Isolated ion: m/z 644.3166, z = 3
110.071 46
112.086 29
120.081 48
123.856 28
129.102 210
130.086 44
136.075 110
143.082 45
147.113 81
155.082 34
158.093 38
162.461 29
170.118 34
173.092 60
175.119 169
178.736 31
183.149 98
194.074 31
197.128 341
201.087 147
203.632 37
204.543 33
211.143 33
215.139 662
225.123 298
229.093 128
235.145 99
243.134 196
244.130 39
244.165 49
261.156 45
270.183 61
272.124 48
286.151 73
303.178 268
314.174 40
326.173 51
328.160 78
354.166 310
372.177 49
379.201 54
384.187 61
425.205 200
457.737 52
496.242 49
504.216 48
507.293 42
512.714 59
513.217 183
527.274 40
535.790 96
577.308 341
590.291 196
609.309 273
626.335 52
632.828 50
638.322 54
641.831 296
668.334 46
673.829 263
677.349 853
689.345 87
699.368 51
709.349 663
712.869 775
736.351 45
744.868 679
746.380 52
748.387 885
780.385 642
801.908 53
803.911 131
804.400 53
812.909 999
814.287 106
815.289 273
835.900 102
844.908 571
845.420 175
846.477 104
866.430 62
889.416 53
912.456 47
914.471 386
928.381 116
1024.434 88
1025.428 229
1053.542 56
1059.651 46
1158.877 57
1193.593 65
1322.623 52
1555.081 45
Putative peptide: ELEAAAEM[Oxidation]RPAGVSAEQR - 0.99
Precursor mass error: +3.4 ppm
Matched intensity: 72%
Bonds covered: 12 of 17
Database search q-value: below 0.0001
Fragment annotation:
175.119 → y1
303.178 → y2
590.291 → y5
746.380 → y7
914.471 → y9
457.737 → y9++
535.790 → y10++
609.309 → y11++
673.829 → y12++
709.349 → y13++
744.868 → y14++
780.385 → y15++
844.908 → y16++
243.134 → b2
372.177 → b3
158.093 → y1-NH3
286.151 → y2-NH3
1053.542 → y10-NH3
527.274 → y10-NH3++
577.308 → y11-CH4SO++
641.831 → y12-CH4SO++
677.349 → y13-CH4SO++
712.869 → y14-CH4SO++
736.351 → y14-NH3++
748.387 → y15-CH4SO++
812.909 → y16-CH4SO++
835.900 → y16-H2O++
225.123 → b2-H2O
354.166 → b3-H2O
425.205 → b4-H2O
496.242 → b5-H2O
215.139 → a2
143.082 → AA internal
173.092 → EA-CO internal
201.087 → EA internal
244.130 → GVS internal
272.124 → EAA internal
314.174 → LEA internal
112.086 → Imm-R-NH3

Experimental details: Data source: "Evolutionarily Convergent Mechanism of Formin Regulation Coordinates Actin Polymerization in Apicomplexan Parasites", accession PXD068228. Sample from Toxoplasma gondii ME49. The protease here was trypsin. Which instrument? Orbitrap Eclipse.